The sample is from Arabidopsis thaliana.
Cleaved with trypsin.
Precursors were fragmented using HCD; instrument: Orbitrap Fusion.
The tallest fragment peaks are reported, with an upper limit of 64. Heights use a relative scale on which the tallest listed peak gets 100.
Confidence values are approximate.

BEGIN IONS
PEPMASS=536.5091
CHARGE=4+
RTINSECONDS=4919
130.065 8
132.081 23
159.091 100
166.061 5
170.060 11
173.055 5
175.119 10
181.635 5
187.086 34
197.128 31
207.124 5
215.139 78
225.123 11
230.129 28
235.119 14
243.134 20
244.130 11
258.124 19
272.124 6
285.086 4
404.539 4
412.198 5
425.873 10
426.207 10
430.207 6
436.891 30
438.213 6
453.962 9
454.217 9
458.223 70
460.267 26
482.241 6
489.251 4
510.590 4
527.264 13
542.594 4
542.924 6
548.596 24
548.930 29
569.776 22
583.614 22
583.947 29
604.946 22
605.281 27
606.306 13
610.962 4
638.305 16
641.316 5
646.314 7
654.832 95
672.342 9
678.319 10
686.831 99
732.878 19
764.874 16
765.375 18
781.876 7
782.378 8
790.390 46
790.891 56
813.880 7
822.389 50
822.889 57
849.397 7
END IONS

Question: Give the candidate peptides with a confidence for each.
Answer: ELAWN[+0.9840]GVPHYM[+15.9949]RPDVWR
Confidence: strong

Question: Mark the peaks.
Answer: 159.091 (immonium W); 173.055 (int. N[+0.9840]G); 175.119 (y(1)); 197.128 (int. VP); 207.124 (int. PH-CO); 215.139 (a(2)); 225.123 (b(2)-H2O); 230.129 (int. AW-CO); 235.119 (int. PH); 243.134 (b(2)); 258.124 (int. AW); 272.124 (int. N[+0.9840]GV); 425.873 (y(9)³⁺); 426.207 (y(9)³⁺ M+1); 458.223 (y(10)³⁺); 460.267 (y(3)); 482.241 (b(4)-H2O); 548.596 (y(13)³⁺); 548.930 (y(13)³⁺ M+1); 569.776 (y(8)²⁺); 606.306 (y(9)-CH4SO²⁺); 638.305 (y(9)²⁺); 654.832 (y(10)-CH4SO²⁺); 672.342 (y(5)); 678.319 (y(10)-NH3²⁺); 686.831 (y(10)²⁺); 732.878 (y(12)-CH4SO²⁺); 764.874 (y(12)²⁺); 765.375 (y(12)²⁺ M+1); 790.390 (y(13)-CH4SO²⁺); 790.891 (y(13)-CH4SO²⁺ M+1); 813.880 (y(13)-NH3²⁺); 822.389 (y(13)²⁺); 822.889 (y(13)²⁺ M+1)

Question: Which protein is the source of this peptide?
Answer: (thale cress) hypothetical protein (At2g30710, A0A178VNP5), residues 138 to 154.